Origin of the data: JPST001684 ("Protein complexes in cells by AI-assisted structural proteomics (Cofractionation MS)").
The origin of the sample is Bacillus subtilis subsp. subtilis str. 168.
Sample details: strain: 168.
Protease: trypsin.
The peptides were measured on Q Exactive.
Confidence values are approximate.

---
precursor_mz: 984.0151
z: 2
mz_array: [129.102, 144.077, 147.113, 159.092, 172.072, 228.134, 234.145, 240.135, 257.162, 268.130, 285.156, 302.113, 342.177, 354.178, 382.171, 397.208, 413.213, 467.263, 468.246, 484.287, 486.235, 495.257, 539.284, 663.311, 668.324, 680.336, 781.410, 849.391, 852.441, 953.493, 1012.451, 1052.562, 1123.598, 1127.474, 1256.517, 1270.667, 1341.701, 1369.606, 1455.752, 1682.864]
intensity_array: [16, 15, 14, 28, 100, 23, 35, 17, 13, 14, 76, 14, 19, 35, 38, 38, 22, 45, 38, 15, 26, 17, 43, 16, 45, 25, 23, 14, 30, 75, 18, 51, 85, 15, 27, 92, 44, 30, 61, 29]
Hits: {"NGLGGLNAFAVTAIEAAYSK": 0.99}
Monoisotopic mass: 1966.0160 Da
Precursor error: -0.2 ppm
Matched intensity: 77%
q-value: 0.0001
From protein: Cystathionine beta-lyase PatB (patB, Q08432)
Species: Bacillus subtilis
Residues whose order the peaks leave open: N1-G2, G5-L6
Interpreted peaks:
y1-H2O	129.102
a2	144.077
y1	147.113
b2	172.072
int LN	228.134
y2	234.145
a3	257.162
b3-NH3	268.130
b3	285.156
b4	342.177
b5-NH3	382.171
y3	397.208
y4	468.246
b6-NH3	495.257
y5	539.284
y6	668.324
b8-NH3	680.336
y7	781.410
y8	852.441
y9	953.493
y10	1052.562
y11	1123.598
y12	1270.667
y13	1341.701
y14	1455.752
y17	1682.864